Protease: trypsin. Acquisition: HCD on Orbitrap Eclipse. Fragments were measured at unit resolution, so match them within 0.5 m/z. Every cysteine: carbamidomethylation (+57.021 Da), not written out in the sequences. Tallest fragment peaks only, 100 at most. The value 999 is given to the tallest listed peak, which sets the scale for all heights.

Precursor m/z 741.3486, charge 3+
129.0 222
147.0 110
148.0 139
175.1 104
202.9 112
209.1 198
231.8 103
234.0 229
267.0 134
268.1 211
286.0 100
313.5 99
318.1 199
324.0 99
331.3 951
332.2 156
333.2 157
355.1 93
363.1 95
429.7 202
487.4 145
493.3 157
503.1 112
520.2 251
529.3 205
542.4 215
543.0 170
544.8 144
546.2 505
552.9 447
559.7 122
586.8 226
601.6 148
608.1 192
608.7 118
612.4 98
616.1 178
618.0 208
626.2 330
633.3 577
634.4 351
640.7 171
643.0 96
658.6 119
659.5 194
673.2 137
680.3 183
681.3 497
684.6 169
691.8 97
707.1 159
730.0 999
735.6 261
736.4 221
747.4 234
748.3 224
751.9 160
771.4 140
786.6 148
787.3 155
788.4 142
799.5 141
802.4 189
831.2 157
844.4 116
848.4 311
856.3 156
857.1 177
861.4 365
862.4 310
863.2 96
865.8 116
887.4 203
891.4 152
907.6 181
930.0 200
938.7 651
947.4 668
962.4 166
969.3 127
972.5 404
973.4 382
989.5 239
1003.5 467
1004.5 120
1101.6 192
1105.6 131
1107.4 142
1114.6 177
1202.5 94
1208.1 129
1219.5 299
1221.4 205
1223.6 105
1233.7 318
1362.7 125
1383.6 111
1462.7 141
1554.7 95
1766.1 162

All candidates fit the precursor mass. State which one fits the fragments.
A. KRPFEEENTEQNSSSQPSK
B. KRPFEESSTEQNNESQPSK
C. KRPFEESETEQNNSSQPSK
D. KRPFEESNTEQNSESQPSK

C, i.e. KRPFEESETEQNNSSQPSK.

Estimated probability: 99%
Interpreted peaks: y(1) = 147.0, y(2) = 234.0, y(3) = 331.3, y(5) = 546.2, y(6) = 633.3, y(7) = 747.4, y(8) = 861.4, y(9) = 989.5, y(11) = 1219.5, y(17)++ = 969.3, b(4) = 529.3, b(6) = 787.3, b(8) = 1003.5, b(9)++ = 552.9, b(10) = 1233.7, b(11)++ = 681.3, y(8)-NH3 = 844.4, y(11)-NH3 = 1202.5, b(2)-NH3 = 268.1, b(13)-H2O++ = 786.6, y(10)++ or b(14)+++ = 559.7, precursor-H2O+++ = 735.6, b(8) isotope = 1004.5